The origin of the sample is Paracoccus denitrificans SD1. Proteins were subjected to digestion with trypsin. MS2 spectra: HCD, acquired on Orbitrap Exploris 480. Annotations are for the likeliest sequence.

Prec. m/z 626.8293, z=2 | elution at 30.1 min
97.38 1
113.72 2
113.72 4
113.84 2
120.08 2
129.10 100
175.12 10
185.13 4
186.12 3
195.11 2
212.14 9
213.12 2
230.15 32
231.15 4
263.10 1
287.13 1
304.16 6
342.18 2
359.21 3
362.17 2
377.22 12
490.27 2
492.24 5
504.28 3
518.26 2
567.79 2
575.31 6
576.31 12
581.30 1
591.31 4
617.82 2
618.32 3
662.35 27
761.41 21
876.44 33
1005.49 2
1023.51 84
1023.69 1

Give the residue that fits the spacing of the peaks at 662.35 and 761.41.
Observed 99.06, residue mass 99.07, matched to valine (V).

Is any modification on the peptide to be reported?
No modification to report.

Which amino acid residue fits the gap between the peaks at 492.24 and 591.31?
The peaks are 99.07 apart, matching valine (V) with residue mass 99.07.

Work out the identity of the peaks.
120.08: imm F
175.12: y(1)
212.14: b(2)-H2O
213.12: b(2)-NH3
230.15: b(2)
231.15: b(2) M+1
263.10: internal FD
287.13: y(2)-NH3
304.16: y(2)
359.21: b(3)-H2O
377.22: b(3)
490.27: internal KFDV
492.24: b(4)
504.28: y(4)
567.79: y(10)-NH3++
575.31: y(5)
576.31: y(10)++
591.31: b(5)
617.82: prec-H2O++
618.32: prec-NH3++
662.35: y(6)
761.41: y(7)
876.44: y(8)
1005.49: y(9)-H2O
1023.51: y(9)

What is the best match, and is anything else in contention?
TKFDVSATVER
How sure: secure